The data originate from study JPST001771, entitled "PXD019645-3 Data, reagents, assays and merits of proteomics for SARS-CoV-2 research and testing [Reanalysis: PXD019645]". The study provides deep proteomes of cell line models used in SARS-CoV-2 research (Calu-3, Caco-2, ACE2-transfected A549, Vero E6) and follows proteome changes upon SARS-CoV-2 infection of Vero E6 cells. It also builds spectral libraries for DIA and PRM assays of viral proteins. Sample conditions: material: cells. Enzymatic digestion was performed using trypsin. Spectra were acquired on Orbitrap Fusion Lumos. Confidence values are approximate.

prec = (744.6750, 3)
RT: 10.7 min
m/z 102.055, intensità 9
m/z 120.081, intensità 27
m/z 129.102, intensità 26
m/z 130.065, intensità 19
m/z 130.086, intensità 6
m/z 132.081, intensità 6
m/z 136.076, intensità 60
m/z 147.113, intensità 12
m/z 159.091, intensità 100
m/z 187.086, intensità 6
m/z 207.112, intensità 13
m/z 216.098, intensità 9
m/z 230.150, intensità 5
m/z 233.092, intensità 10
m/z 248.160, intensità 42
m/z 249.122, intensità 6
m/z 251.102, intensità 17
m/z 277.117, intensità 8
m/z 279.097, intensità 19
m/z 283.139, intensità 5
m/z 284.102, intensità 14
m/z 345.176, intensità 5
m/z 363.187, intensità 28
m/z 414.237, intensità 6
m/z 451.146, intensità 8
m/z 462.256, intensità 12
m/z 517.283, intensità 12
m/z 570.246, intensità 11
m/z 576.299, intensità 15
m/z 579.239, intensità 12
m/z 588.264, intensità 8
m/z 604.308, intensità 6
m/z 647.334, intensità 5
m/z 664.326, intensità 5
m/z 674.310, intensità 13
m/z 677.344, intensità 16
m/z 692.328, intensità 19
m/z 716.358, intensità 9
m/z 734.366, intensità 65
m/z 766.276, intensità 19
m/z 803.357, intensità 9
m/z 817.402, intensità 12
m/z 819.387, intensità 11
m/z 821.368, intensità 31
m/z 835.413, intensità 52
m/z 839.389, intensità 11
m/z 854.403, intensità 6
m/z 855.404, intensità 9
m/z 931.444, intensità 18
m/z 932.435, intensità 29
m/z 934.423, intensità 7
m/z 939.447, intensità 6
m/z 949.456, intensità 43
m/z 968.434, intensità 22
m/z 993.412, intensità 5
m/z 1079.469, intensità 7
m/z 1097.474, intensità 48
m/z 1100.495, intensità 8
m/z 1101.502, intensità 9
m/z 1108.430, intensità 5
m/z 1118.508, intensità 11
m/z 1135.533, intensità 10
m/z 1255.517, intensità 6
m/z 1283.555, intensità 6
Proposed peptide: YDGDKIEFEWNTGTNVDTK
Conf.: 0.99
Theoretical neutral mass: 2231.0019 Da | Share of listed intensity explained: 80% | Stretches of unproven order: Y1-D2, G3-D4
Fragment ions:
imm(W)	159.091
y7	734.366
imm(Y)	136.076
y8	835.413
b9	1097.474
y9	949.456
y2	248.160
b7	821.368
y9-NH3	932.435
y3	363.187
imm(F)	120.081
y1-H2O	129.102
b8	968.434
b6	692.328
b2	279.097
y9-H2O	931.444
a2	251.102
y6	677.344
y5	576.299
b6-H2O	674.310
y8-H2O	817.402
y4	462.256
y1	147.113
b5	579.239
y10-NH3	1118.508
y10	1135.533
imm(E)	102.055
int(NT)	216.098
b7-H2O	803.357
y7-H2O	716.358
b4	451.146
int(EF)	277.117
b9-H2O	1079.469
b10	1283.555
int(GDKI)	414.237
y1-NH3	130.086
int(EF-CO)	249.122
a6	664.326
y3-H2O	345.176
y2-H2O	230.150